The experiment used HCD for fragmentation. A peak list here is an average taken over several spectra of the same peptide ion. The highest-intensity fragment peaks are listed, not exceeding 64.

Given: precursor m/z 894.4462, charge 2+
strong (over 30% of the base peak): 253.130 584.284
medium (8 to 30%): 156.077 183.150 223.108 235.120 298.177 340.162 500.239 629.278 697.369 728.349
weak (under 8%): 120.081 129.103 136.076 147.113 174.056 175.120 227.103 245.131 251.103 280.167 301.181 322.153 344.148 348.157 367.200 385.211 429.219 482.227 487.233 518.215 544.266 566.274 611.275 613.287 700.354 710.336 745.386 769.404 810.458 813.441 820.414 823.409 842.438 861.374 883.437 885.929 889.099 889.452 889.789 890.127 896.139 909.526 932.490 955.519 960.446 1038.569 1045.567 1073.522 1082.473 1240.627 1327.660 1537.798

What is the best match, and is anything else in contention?
* SYPLSSDEVLIPFSPH [99%]

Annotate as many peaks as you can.
156.077,y1 +H
253.130,y2 +P
340.162,y3 +S
487.233,y4 +F
584.284,y5 +P
697.369,y6 +I
810.458,y7 +L
909.526,y8 +V
1038.569,y9 +E
1240.627,y11 +SD
1327.660,y12 +S
1537.798,y14 +PL
769.404,y14^2
251.103,b2 +SY
348.157,b3 +P
235.120,y2-H2O
322.153,y3-H2O
566.274,y5-H2O
861.374,b8-H2O
960.446,b9-H2O
1073.522,b10-H2O
223.108,a2
885.929,prec-NH3^2
245.131,internal PF
280.167,internal PLS-H2O
298.177,internal PLS
344.148,internal DEV
385.211,internal PLSS
429.219,internal PFSP
500.239,internal PLSSD
629.278,internal PLSSDE
120.081,imm(F)
136.076,imm(Y)

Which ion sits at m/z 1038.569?
The ion y9 gives the peak at m/z 1038.569; it corresponds to the last 9 residues (EVLIPFSPH), charge 1+.